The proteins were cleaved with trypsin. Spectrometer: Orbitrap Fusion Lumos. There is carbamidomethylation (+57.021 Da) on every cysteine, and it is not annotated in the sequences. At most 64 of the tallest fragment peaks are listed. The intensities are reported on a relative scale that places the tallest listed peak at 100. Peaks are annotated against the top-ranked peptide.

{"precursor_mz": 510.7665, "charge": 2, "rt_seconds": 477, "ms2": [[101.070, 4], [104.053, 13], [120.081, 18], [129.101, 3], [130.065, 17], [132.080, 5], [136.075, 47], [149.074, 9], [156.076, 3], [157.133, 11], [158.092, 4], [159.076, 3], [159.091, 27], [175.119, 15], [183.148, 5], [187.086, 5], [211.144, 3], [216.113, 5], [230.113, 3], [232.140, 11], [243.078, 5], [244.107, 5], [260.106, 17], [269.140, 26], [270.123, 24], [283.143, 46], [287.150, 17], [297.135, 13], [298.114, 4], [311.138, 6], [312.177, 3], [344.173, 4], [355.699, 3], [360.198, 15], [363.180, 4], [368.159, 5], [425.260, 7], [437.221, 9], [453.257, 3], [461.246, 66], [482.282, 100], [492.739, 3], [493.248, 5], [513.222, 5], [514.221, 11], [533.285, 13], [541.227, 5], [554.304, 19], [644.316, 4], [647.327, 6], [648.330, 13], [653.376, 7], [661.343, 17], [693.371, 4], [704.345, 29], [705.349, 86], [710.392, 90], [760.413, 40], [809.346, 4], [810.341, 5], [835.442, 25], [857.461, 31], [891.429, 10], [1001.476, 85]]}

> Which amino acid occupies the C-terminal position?
R, arginine.

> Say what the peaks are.
y(1) +R at 175.119; y(2) +H at 312.177; y(3) +L at 425.260; y(4) +E at 554.304; y(5) +V at 653.376; y(6) +G at 710.392; y(6)++ at 355.699; y(7) +F at 857.461; b(2) +YF at 311.138; b(3) +G at 368.159; y(1)-NH3 at 158.092; y(4)-NH3++ at 269.140; y(6)-NH3 at 693.371; a(2) at 283.143; imm. F at 120.081; imm. Y at 136.075

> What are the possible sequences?
YFGVELHR, probability 99%